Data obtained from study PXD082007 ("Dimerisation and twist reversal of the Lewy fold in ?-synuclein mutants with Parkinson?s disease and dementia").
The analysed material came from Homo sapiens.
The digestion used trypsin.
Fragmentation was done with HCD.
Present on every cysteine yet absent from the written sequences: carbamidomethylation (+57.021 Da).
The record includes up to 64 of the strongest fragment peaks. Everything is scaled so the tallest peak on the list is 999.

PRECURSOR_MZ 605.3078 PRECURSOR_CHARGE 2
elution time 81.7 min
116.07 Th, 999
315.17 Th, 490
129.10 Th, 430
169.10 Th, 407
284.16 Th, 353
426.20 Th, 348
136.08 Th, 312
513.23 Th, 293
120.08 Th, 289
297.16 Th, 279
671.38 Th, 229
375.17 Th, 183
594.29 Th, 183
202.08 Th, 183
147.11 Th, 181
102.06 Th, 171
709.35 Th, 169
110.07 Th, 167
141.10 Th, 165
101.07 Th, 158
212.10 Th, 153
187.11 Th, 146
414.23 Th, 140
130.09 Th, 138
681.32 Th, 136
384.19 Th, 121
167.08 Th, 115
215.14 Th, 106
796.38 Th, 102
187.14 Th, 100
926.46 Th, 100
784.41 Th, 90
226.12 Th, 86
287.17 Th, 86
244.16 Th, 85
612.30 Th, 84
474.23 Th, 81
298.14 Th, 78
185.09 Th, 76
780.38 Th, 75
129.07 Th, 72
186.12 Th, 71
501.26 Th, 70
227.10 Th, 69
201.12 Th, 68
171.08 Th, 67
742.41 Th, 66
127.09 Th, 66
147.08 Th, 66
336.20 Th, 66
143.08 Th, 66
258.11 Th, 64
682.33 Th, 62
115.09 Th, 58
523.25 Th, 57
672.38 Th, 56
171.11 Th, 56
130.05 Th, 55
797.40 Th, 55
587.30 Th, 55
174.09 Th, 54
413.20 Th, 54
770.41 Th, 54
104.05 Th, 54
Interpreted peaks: 116.07 [y1], 187.11 [y2], 284.16 [y3], 413.20 [y4], 612.30 [y6], 709.35 [y7], 796.38 [y8], 202.08 [b2], 315.17 [b3], 414.23 [b4], 501.26 [b5], 797.40 [b8], 926.46 [b9], 169.10 [y2-H2O], 523.25 [y5-H2O], 594.29 [y6-H2O], 297.16 [b3-H2O], 298.14 [b3-NH3], 780.38 [b8-NH3], 174.09 [a2], 287.17 [a3], 384.19 [internal SPAQ], 426.20 [internal PAQE], 101.07 [Q immonium], 102.06 [E immonium]
Leading candidate: NSLVSPAQEPAP [0.99]
PTMs: none
Formula: C52H84N14O19
Monoisotopic mass: 1208.6037 Da
Precursor error: -2.2 ppm
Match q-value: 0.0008
Protein's organism: Homo sapiens
Order not fixed by the main ion series: N1-S2, A7-Q8